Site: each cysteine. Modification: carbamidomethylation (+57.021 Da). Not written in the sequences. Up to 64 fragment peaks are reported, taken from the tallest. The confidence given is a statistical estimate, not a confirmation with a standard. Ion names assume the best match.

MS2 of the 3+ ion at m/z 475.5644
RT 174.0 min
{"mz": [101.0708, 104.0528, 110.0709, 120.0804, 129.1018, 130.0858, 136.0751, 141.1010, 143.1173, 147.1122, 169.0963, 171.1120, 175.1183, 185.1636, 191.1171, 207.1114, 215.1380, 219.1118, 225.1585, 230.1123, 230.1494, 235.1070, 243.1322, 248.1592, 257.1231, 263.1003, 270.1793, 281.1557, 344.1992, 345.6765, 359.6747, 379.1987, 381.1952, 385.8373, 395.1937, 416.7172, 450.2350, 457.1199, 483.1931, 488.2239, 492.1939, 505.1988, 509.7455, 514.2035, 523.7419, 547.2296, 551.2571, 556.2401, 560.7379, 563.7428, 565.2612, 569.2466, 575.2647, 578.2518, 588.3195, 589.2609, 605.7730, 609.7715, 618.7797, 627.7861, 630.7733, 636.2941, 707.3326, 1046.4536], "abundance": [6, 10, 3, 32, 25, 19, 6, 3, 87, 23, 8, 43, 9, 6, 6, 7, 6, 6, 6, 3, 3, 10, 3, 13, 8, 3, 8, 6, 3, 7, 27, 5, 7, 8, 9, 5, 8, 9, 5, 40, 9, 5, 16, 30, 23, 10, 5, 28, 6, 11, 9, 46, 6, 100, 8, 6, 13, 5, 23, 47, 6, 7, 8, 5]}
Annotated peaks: 104.05 [M immonium], 129.10 [y(1)-H2O], 130.09 [y(1)-NH3], 141.10 [int. PA-CO], 143.12 [a(2)], 147.11 [y(1)], 169.10 [int. PA], 171.11 [b(2)], 230.15 [y(2)-H2O], 248.16 [y(2)], 270.18 [b(3)], 379.20 [y(3)], 385.84 [y(11)^3+], 450.24 [y(4)], 565.26 [y(5)], 569.25 [y(11)-H2O^2+], 578.25 [y(11)^2+], 618.78 [y(12)-H2O^2+], 627.79 [y(12)^2+], 636.29 [y(6)], 707.33 [y(7)]
Proposed sequence: GLVPAIEAADAMTK + a potassium ion in place of a proton (+37.956 Da) (site open) [probable, 90%]

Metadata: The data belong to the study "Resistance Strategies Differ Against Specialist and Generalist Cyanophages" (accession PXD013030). The study examines how naturally resistant marine Synechococcus cyanobacteria resist infection by specialist and generalist cyanophages, and whether resistance acts outside the cell (blocking entry) or inside it (arrest during infection). Proteomics was run on cyanobacterial cultures infected with cyanophages, plus an uninfected culture. The sample: organism: Synechococcus; treatment: cyanophage infection. Proteolysis was carried out with trypsin. Acquisition details: instrument Q Exactive, fragmentation HCD.